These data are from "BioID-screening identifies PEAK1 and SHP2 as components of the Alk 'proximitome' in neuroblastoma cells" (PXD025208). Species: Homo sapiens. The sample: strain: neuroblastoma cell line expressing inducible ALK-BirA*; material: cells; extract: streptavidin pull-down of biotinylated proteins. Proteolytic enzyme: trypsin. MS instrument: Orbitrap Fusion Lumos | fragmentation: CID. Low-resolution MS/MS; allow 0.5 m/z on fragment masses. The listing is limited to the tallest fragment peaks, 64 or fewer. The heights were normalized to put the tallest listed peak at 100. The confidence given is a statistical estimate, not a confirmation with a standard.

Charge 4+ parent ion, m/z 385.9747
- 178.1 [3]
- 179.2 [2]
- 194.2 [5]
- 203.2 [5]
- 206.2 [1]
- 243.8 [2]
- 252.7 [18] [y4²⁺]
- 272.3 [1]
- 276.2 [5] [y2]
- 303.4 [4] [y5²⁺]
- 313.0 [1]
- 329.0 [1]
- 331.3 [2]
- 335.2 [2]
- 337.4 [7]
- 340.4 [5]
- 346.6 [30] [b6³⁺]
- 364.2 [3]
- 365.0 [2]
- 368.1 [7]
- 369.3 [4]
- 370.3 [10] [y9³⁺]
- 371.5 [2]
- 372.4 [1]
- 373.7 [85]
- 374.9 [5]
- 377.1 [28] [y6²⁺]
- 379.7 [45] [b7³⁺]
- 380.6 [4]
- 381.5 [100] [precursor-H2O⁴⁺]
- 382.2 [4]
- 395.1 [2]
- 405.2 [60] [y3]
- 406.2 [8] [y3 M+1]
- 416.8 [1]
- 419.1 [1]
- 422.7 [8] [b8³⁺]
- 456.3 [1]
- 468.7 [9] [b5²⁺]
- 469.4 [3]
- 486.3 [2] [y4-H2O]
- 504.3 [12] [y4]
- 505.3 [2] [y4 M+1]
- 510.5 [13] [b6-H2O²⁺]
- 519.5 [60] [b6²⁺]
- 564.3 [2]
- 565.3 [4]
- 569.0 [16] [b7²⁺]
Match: K[+304.2071]RAEFTVETR
Match confidence: 85%
PTMs: a TMTpro tag on K1
Formula: C61[13C]7H114N18[15N]2O20
Theoretical neutral mass: 1539.8694 Da
Error: +0.2 ppm
Explained intensity: 72%
Cleavages seen: 6 of 9
Protein's organism: Homo sapiens
Observed mass: 1539.870 Da